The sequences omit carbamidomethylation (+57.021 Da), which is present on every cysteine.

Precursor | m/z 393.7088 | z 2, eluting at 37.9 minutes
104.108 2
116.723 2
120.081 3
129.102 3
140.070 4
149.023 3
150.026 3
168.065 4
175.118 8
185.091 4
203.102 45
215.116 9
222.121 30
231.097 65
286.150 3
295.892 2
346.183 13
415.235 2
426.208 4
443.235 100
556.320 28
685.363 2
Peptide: TELPGNR
Posterior probability: 0.99
Other candidates: none
Mods: none
Formula: C32H55N11O12
Share of listed intensity explained: 87%
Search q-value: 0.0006
Precursor neutral mass: 785.403 Da
Peaks accounted for:
443.235: y4
231.097: b2
203.102: a2
222.121: y4++
556.320: y5
346.183: y3
175.118: y1
426.208: y4-NH3
685.363: y6

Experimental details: The enzyme used for digestion was trypsin. The instrument in this experiment was Q Exactive HF.